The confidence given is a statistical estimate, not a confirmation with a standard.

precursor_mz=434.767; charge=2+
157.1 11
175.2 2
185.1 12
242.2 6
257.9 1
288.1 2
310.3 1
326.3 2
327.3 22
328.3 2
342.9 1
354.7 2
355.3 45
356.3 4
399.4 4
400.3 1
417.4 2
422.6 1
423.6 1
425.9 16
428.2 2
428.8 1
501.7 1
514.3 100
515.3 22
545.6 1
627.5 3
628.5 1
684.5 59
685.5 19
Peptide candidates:
* ALGLPIER - 0.90
Theoretical neutral mass: 867.5178 Da
Explained intensity: 93%
Neutral mass: 867.519 Da
Fragment annotation:
157.1 11 a2 or y1-H2O
175.2 2 y1
185.1 12 b2
242.2 6 b3
257.9 1 ?
288.1 2 ?
310.3 1 ?
326.3 2 ?
327.3 22 a4
328.3 2 ?
342.9 1 ?
354.7 2 ?
355.3 45 b4
356.3 4 b4 iso1
399.4 4 ?
400.3 1 ?
417.4 2 y3
422.6 1 ?
423.6 1 ?
425.9 16 precursor-H2O++
428.2 2 ?
428.8 1 ?
501.7 1 ?
514.3 100 y4
515.3 22 y4 iso1
545.6 1 ?
627.5 3 y5
628.5 1 y5 iso1
684.5 59 y6
685.5 19 y6 iso1

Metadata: The sample was obtained from Magallana gigas. Experimental condition: material: gill mitochondria; extract: phosphoprotein-enriched mitochondrial proteins. For digestion, trypsin was used. Fragment tolerance: 0.5 m/z.